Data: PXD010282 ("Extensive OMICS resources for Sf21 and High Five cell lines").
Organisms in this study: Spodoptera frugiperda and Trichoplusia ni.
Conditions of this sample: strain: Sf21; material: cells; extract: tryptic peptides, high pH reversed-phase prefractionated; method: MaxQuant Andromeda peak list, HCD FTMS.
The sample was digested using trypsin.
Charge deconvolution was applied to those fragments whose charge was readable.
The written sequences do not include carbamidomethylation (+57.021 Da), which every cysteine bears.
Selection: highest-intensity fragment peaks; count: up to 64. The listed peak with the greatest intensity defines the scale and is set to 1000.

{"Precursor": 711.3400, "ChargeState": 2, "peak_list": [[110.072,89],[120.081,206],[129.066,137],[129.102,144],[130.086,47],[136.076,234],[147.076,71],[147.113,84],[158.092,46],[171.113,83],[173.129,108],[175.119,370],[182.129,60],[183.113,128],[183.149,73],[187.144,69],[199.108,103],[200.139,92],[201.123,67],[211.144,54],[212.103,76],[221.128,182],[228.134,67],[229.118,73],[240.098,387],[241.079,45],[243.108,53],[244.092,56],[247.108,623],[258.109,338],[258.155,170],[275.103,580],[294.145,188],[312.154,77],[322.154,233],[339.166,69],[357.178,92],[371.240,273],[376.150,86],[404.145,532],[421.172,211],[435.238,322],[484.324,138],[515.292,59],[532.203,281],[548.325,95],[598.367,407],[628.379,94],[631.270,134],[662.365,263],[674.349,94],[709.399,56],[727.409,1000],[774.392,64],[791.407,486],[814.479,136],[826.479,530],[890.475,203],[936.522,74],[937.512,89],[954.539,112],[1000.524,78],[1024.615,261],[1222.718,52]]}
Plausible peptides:
* [Gln->pyro-Glu]-QYEQVENIIM[Oxidation]R (confident)
Modified residues: cyclisation to pyroglutamate on the N-terminus and oxidation on M10; Elemental formula: C61H96N16O21S; Monoisotopic mass: 1420.6657 Da; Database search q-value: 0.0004; Protein match: La protein homolog (LOC118273541, A0A2H1VAV5); Protein positions: 148-158; Neutral mass: 1420.665 Da; Residues whose order the peaks leave open: Q1-Y2
Assigned peaks:
727.409,y6-CH4SO
247.108,a2
275.103,b2
404.145,b3
826.479,y7-CH4SO
791.407,y6
598.367,y5-CH4SO
175.119,y1
435.238,y3
532.203,b4
371.240,y3-CH4SO
662.365,y5
136.076,imm(Y)
322.154,y2
421.172,int. YEQ
890.475,y7
258.155,y2-CH4SO
484.324,y4-CH4SO
631.270,b5
954.539,y8-CH4SO
548.325,y4
357.178,int. EQV
376.150,a3
1000.524,y8-H2O
339.166,int. EQV-H2O
158.092,y1-NH3